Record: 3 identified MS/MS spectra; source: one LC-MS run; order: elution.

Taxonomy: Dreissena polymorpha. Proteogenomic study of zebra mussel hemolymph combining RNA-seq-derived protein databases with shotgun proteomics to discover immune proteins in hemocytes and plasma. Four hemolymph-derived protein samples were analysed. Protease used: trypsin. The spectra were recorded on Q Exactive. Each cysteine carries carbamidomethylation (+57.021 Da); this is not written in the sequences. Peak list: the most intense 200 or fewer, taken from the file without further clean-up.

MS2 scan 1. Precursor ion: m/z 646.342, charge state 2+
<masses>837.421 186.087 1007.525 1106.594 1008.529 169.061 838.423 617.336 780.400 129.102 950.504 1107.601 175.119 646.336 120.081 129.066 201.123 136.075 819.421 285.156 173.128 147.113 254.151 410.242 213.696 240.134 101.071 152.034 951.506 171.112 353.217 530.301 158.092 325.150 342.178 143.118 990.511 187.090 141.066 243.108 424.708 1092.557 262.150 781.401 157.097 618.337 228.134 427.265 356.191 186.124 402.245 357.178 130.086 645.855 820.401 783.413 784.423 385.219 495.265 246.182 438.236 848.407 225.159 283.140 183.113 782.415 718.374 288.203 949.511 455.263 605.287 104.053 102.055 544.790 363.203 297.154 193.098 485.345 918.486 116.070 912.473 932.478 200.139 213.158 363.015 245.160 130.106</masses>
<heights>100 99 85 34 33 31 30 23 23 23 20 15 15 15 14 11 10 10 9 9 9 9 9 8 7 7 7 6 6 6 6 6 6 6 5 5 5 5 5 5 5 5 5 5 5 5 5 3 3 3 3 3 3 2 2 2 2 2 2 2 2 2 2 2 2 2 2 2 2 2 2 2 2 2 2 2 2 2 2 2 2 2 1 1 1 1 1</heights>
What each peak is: [(175.12, "y1+"), (288.20, "y2+"), (402.25, "y3+"), (530.30, "y4+"), (617.34, "y5+"), (780.40, "y6+"), (837.42, "y7+"), (950.50, "y8+"), (1007.53, "y9+"), (1106.59, "y10+"), (186.09, "b2+"), (285.16, "b3+"), (342.18, "b4+"), (455.26, "b5+"), (385.22, "y3-NH3+"), (820.40, "y7-NH3+"), (169.06, "b2-NH3+"), (325.15, "b4-NH3+"), (438.24, "b5-NH3+"), (158.09, "a2+"), (427.27, "a5+"), (646.34, "p++"), (129.10, "int VG-CO"), (143.12, "int GL-CO"), (157.10, "int VG"), (171.11, "int GL"), (200.14, "int QV-CO"), (228.13, "int QV"), (243.11, "int QN"), (356.19, "int QNI"), (101.07, "imm(Q)"), (136.08, "imm(Y)"), (130.11, "int VG-CO 13C"), (187.09, "b2+ 13C"), (618.34, "y5+ 13C"), (781.40, "y6+ 13C"), (838.42, "y7+ 13C"), (951.51, "y8+ 13C"), (1008.53, "y9+ 13C"), (1107.60, "y10+ 13C")]
Ranking:
- GQVGLGYSQNIR (confident)
Looks chimeric with: VTSSVTIEVDSR, 2+, precursor 646.84. Ions: b2+ 201.12, y2+ 262.15, y5+ 605.29, y6+ 718.37, y7+ 819.42, y8+ 918.49, y10+ 1092.56

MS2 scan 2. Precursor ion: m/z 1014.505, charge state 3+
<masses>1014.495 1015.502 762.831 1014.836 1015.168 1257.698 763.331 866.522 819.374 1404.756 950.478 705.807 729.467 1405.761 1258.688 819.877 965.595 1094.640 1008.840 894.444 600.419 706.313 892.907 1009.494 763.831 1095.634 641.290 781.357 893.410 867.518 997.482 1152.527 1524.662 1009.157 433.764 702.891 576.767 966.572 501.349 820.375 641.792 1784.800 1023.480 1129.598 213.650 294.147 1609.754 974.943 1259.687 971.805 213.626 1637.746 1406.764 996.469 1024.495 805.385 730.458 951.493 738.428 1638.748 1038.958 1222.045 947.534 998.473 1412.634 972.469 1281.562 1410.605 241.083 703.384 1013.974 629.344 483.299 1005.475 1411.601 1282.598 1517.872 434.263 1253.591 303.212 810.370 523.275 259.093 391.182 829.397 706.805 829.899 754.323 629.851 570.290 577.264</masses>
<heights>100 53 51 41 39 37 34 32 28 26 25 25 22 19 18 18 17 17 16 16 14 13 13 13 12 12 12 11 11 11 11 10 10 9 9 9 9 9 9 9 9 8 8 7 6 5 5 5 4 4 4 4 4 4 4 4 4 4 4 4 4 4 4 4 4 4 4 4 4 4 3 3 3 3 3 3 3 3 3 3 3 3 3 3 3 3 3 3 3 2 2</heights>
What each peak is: [(303.21, "y2+"), (501.35, "y4+"), (600.42, "y5+"), (729.47, "y6+"), (866.52, "y7+"), (433.76, "y7++"), (965.60, "y8+"), (483.30, "y8++"), (1094.64, "y9+"), (1257.70, "y10+"), (629.34, "y10++"), (1404.76, "y11+"), (702.89, "y11++"), (1517.87, "y12+"), (523.28, "b4+"), (781.36, "b6+"), (391.18, "b6++"), (894.44, "b7+"), (1023.48, "b8+"), (1152.53, "b9+"), (576.77, "b9++"), (1281.56, "b10+"), (641.29, "b10++"), (1410.61, "b11+"), (705.81, "b11++"), (1524.66, "b12+"), (762.83, "b12++"), (1637.75, "b13+"), (819.37, "b13++"), (1784.80, "b14+"), (892.91, "b14++"), (1038.96, "b16++"), (1005.48, "b8-H2O+"), (754.32, "b12-NH3++"), (810.37, "b13-H2O++"), (1609.75, "a13+"), (1008.84, "p-NH3+++"), (241.08, "int EE-H2O"), (259.09, "int EE"), (434.26, "y7++ 13C"), (577.26, "b9++ 13C"), (629.85, "y10++ 13C"), (641.79, "b10++ 13C"), (706.31, "b11++ 13C"), (763.33, "b12++ 13C"), (763.83, "b12++ 13C2"), (819.88, "b13++ 13C"), (820.38, "b13++ 13C2"), (867.52, "y7+ 13C"), (893.41, "b14++ 13C"), (1095.63, "y9+ 13C"), (1405.76, "y11+ 13C"), (1406.76, "y11+ 13C2"), (1411.60, "b11+ 13C"), (1638.75, "b13+ 13C")]
Ranking:
- TRHQEEIEEEENLFYEVHEVVVRK (confident)

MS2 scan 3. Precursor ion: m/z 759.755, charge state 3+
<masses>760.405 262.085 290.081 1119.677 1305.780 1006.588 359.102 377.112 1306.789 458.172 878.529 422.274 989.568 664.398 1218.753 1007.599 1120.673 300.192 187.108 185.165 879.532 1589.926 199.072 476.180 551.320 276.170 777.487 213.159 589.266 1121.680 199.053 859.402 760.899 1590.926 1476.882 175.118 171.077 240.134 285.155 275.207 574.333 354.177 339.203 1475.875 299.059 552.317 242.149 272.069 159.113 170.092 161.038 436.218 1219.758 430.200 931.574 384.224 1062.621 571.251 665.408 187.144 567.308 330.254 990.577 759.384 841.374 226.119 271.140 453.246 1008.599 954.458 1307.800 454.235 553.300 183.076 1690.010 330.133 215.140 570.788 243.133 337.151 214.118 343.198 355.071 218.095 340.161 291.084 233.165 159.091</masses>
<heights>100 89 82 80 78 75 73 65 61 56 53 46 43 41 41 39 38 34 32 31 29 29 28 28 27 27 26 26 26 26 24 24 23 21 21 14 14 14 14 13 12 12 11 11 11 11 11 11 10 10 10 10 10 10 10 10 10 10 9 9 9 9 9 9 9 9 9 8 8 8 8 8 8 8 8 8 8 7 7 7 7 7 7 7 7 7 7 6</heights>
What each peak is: [(275.21, "y2+"), (422.27, "y3+"), (551.32, "y4+"), (664.40, "y5+"), (777.49, "y6+"), (878.53, "y7+"), (1006.59, "y8+"), (1119.68, "y9+"), (1218.75, "y10+"), (1305.78, "y11+"), (1475.88, "y13+"), (1589.93, "y14+"), (290.08, "b2+"), (377.11, "b3+"), (476.18, "b4+"), (589.27, "b5+"), (859.40, "b8+"), (989.57, "y8-NH3+"), (272.07, "b2-H2O+"), (359.10, "b3-H2O+"), (458.17, "b4-H2O+"), (571.25, "b5-H2O+"), (262.09, "a2+"), (159.11, "int SV-CO"), (185.17, "int VI-CO"), (187.11, "int SV"), (187.14, "int TL-CO"), (213.16, "int VI"), (214.12, "int VN"), (215.14, "int TL"), (242.15, "int IQ"), (243.13, "int LE"), (271.14, "int VNG"), (276.17, "int FK"), (285.16, "int NGL"), (300.19, "int SVI"), (343.20, "int IQT"), (384.22, "int IVNG"), (291.08, "b2+ 13C"), (665.41, "y5+ 13C"), (879.53, "y7+ 13C"), (990.58, "y8-NH3+ 13C"), (1007.60, "y8+ 13C"), (1008.60, "y8+ 13C2"), (1120.67, "y9+ 13C"), (1121.68, "y9+ 13C2"), (1219.76, "y10+ 13C"), (1306.79, "y11+ 13C"), (1307.80, "y11+ 13C2"), (1590.93, "y14+ 13C")]
Ranking:
- CESVIVNGLSVIQTLLEFKK (confident)